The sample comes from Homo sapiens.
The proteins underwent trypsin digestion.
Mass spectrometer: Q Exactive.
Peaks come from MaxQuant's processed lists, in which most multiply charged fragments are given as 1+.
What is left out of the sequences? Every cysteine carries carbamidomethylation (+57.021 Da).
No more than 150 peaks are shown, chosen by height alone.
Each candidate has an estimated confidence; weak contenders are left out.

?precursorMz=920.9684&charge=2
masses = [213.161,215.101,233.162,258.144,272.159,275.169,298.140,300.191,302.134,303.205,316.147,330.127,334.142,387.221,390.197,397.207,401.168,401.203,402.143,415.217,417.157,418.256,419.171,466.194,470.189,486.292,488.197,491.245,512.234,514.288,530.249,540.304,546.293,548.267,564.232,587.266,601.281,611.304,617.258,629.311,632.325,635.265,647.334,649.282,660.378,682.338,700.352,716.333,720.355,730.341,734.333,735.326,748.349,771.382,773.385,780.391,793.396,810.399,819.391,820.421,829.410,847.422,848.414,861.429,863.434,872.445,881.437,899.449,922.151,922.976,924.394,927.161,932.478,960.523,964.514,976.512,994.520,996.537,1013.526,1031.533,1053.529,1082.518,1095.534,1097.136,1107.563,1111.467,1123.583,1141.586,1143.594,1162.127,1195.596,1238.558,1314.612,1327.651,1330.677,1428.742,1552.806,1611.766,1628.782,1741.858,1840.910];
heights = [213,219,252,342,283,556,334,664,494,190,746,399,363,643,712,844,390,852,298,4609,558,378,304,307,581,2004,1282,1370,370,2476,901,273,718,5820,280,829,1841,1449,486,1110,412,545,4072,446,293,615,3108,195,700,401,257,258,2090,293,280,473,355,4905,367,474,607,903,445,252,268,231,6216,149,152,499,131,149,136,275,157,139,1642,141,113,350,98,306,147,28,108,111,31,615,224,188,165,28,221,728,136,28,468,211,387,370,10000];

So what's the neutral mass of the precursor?
It comes to 1839.922 Da, via (m/z − 1.00728) × 2.

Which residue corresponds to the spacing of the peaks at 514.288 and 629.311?
Observed difference: 115.023. Matching residue: aspartate (D). Residue mass: 115.027.

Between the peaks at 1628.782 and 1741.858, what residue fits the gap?
The step is 113.076; leucine or isoleucine (L/I) has residue mass 113.084 and matches it.

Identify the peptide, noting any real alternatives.
VLSDVDAFIAYVGTDQK (almost certain)

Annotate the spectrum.
213.16 (b(2)) | 215.10 (int DV) | 258.14 (y(2)-NH3) | 275.17 (y(2)) | 300.19 (b(3)) | 302.13 (int SDV) | 330.13 (int DVD) | 334.14 (int DAF) | 387.22 (a(4)) | 390.20 (y(3)) | 397.21 (b(4)-H2O) | 401.17 (int DVDA) | 415.22 (b(4)) | 486.29 (a(5)) | 491.25 (y(4)) | 514.29 (b(5)) | 530.25 (y(5)-H2O) | 548.27 (y(5)) | 611.30 (b(6)-H2O) | 629.31 (b(6)) | 647.33 (y(6)) | 682.34 (b(7)-H2O) | 700.35 (b(7)) | 771.38 (y(14)(2+)) | 810.40 (y(7)) | 829.41 (b(8)-H2O) | 847.42 (b(8)) | 863.43 (y(8)-H2O) | 881.44 (y(8)) | 976.51 (y(9)-H2O) | 994.52 (y(9)) | 1013.53 (b(10)-H2O) | 1031.53 (b(10)) | 1123.58 (y(10)-H2O) | 1141.59 (y(10)) | 1195.60 (y(11)-NH3) | 1327.65 (y(12)) | 1611.77 (y(15)-NH3) | 1628.78 (y(15)) | 1741.86 (y(16))